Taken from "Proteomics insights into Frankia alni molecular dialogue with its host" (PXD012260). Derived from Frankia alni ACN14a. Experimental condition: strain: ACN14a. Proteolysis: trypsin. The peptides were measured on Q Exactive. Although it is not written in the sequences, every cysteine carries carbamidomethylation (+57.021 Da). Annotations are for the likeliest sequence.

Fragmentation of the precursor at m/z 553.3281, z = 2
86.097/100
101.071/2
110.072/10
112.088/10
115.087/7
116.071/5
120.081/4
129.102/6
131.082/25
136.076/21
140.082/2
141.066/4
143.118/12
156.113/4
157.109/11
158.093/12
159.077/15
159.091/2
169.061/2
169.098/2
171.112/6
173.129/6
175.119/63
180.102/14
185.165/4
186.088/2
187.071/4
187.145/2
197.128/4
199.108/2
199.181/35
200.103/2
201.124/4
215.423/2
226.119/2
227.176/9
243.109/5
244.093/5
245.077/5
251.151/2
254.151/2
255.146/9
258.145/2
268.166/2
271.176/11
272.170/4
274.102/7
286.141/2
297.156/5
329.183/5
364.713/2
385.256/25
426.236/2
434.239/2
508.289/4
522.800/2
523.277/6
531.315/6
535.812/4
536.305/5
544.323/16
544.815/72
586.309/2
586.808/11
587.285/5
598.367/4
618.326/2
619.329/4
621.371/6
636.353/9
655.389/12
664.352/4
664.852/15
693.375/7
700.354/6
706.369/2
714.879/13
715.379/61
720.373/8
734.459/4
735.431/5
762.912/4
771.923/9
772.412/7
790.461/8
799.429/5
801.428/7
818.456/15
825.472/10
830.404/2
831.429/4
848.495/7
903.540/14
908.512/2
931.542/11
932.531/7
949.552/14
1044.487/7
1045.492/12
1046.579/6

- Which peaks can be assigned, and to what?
  y(1) 175.12 | y(4) 508.29 | y(5) 621.37 | y(6) 734.46 | y(7) 848.50 | y(8) 949.55 | b(5) 598.37 | b(6) 655.39 | b(7) 818.46 | b(8) 931.54 | y(1)-H2O 157.11 | y(1)-NH3 158.09 | y(2)-NH3 271.18 | y(3)-NH3 434.24 | y(8)-NH3 932.53 | b(7)-NH3 801.43 | a(7) 790.46 | a(8) 903.54 | parent-H2O^2 544.32 | parent-NH3^2 544.82 | internal LG-CO 143.12 | internal LG 171.11 | internal LL-CO 199.18 | internal LL 227.18 | internal TNL 329.18 | imm L/I 86.10 | imm R-NH3 112.09 | imm Y 136.08

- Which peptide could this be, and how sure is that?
  1) RTNLLGYLR, very high, 99%

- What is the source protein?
  Cytochrome c oxidase subunit 1 (cyoB, Q0RFI1), residues 19 to 27.